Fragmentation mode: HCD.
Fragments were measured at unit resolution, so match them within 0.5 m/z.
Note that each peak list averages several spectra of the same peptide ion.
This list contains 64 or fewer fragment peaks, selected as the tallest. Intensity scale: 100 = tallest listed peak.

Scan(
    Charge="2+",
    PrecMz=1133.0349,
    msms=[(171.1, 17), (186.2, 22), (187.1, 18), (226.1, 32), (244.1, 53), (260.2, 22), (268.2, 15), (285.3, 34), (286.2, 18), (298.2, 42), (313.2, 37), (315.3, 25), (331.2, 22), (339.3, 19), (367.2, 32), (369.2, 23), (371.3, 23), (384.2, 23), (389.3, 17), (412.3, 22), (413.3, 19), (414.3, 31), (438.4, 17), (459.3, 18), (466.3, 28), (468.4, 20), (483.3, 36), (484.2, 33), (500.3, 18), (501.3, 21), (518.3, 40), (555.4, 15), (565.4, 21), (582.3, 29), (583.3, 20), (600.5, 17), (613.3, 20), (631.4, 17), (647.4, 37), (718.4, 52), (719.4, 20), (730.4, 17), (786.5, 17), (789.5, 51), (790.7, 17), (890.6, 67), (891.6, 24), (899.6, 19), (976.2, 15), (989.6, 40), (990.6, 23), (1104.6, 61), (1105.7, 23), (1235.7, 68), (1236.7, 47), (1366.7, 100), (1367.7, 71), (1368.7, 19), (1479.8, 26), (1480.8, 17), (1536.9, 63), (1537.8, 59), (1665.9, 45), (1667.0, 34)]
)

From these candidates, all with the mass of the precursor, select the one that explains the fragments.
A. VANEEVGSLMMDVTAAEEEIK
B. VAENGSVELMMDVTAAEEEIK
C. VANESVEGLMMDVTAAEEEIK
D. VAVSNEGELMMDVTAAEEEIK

Option: C; peptide: VANESVEGLMMDVTAAEEEIK.

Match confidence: almost certain
Ion assignments: 260.2 -> y2, 389.3 -> y3, 518.3 -> y4, 647.4 -> y5, 718.4 -> y6, 789.5 -> y7, 890.6 -> y8, 989.6 -> y9, 1104.6 -> y10, 1235.7 -> y11, 1366.7 -> y12, 1479.8 -> y13, 1536.9 -> y14, 1665.9 -> y15, 171.1 -> b2, 285.3 -> b3, 414.3 -> b4, 501.3 -> b5, 600.5 -> b6, 786.5 -> b8, 899.6 -> b9, 371.3 -> y3-H2O, 500.3 -> y4-H2O, 268.2 -> b3-NH3, 483.3 -> b5-H2O, 582.3 -> b6-H2O, 719.4 -> y6 13C, 790.7 -> y7 13C, 891.6 -> y8 13C, 990.6 -> y9 13C, 1105.7 -> y10 13C, 1236.7 -> y11 13C, 1367.7 -> y12 13C, 1480.8 -> y13 13C, 1537.8 -> y14 13C, 1667.0 -> y15 13C